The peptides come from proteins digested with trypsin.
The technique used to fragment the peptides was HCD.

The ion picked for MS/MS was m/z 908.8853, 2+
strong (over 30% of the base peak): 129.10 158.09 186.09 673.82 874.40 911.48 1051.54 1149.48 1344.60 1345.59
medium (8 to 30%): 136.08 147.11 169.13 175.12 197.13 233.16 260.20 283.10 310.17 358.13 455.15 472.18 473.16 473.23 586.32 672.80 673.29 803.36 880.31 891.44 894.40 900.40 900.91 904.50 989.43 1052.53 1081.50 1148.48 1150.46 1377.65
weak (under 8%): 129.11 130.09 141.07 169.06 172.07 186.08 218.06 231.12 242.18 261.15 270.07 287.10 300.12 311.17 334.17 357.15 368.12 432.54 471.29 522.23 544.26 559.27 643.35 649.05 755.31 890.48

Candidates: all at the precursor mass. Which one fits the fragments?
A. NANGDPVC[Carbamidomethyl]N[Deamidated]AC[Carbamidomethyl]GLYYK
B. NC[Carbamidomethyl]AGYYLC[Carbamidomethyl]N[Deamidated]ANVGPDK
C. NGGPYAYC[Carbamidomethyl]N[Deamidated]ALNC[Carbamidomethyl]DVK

Answer: A

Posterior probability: 99%
Interpreted peaks:
129.10 y(1)-H2O
130.09 y(1)-NH3
136.08 Imm-Y
147.11 y(1)
158.09 a(2)
169.06 b(2)-NH3
169.13 int(PV-CO)
172.07 int(NG)
186.09 b(2)
197.13 int(PV)
218.06 int(C[Carbamidomethyl]G)
283.10 b(3)-NH3
287.10 int(NGD)
310.17 y(2)
334.17 int(GLY)
357.15 b(4)
358.13 int(ANGD)
455.15 b(5)-NH3
472.18 b(5)
473.23 y(3)
586.32 y(4)
643.35 y(5)
673.29 y(11)^2
803.36 y(6)
874.40 y(7)
989.43 y(8)
1149.48 y(9)
1345.59 y(11)